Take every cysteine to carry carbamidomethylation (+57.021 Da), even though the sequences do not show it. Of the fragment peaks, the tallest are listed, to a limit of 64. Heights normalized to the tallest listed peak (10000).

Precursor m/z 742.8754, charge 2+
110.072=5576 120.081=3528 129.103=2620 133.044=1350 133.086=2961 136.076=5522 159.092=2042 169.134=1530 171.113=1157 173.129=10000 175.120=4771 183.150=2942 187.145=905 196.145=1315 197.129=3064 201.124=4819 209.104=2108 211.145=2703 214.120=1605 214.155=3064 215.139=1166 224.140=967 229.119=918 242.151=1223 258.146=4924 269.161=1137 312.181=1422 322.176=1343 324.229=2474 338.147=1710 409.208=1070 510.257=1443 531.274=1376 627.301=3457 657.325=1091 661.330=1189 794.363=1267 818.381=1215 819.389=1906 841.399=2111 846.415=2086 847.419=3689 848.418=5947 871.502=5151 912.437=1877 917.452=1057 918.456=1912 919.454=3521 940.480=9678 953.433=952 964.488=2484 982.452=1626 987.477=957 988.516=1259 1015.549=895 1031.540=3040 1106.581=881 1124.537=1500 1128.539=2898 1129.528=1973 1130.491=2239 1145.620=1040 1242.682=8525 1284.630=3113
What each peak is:
409.208 y3 +FDK
510.257 y4 +T
657.325 y5 +F
940.480 y8 +PVS
1128.539 y10 +GM
1284.630 y12 +GV
201.124 b2 +TV
258.146 b3 +G
129.103 y1-H2O
173.129 a2
214.120 int. GVG
120.081 imm(F)
Top hit: TVGVGMPVSFTFDK, probability 99%
Elemental formula: C68H105N15O20S
Calculated mass: 1483.7381 Da
Error: -1.2 ppm
Share of listed intensity explained: 28%
Bond coverage: 7 of 13
Protein match: L,D-transpeptidase LppS (lppS6, A0ABY3Z6Q7)
Residues: 169-182
Taxon: Streptomyces rimosus
Order taken from the database: T1-V2, G5-M6, P7-S9, F12-K14

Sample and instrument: The sample originates from Streptomyces rimosus subsp. rimosus. Sample conditions: material: cells. The enzyme used for digestion was trypsin. Run on Q Exactive HF. These are deconvoluted peaks, so an ion of higher charge, the precursor included, can appear at its 1+ m/z.